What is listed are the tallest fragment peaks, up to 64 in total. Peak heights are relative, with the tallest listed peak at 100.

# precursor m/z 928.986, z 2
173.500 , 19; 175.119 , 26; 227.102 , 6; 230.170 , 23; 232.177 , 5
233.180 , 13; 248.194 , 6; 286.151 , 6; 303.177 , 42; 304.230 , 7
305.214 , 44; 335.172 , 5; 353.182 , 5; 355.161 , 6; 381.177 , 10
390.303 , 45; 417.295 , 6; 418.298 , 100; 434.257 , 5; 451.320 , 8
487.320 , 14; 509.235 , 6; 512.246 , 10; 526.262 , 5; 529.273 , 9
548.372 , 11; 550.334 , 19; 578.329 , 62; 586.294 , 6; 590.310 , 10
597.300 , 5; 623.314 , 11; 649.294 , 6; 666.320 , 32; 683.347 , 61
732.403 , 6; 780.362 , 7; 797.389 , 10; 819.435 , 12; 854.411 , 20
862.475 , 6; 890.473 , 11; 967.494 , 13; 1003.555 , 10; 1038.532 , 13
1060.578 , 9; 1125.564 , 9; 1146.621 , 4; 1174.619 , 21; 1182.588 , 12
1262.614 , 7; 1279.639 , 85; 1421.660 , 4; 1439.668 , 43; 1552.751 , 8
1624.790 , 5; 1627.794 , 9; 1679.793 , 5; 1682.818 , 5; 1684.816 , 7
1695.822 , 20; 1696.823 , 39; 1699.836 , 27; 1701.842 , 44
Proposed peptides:
- (tmtpro)-LC(cam)PGSALGNPGPEQR [high, 99%]
Elemental formula: C72[13C]7H130N22[15N]2O25S
Share of listed intensity explained: 70%
Residues the ladder does not order: P12-E13
Matched peaks: y1 at 175.119, y2 at 303.177, y4 at 529.273, y5 at 586.294, y6 at 683.347, y7 at 797.389, y8 at 854.411, y9 at 967.494, y10 at 1038.532, y11 at 1125.564, y12 at 1182.588, y13 at 1279.639, y14 at 1439.668, b1 at 418.298, b2 at 578.329, b4 at 732.403, b5 at 819.435, b6 at 890.473, b7 at 1003.555, b8 at 1060.578, b9 at 1174.619, y2-NH3 at 286.151, y4-NH3 at 512.246, y6-NH3 at 666.320, y7-NH3 at 780.362, y13-NH3 at 1262.614, y14-H2O at 1421.660, a1 at 390.303, a2 at 550.334, a6 at 862.475, a9 at 1146.621, internal PE at 227.102, internal PEQ at 355.161, internal PGPE at 381.177, internal PGPEQ at 509.235, intact tag at 305.214

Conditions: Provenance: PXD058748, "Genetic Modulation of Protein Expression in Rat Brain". The sample analysed here came from Rattus norvegicus. Conditions of this sample: material: whole brain. The enzyme used for digestion was trypsin. The mass spectrometer used was Orbitrap Fusion, with HCD as the fragmentation method.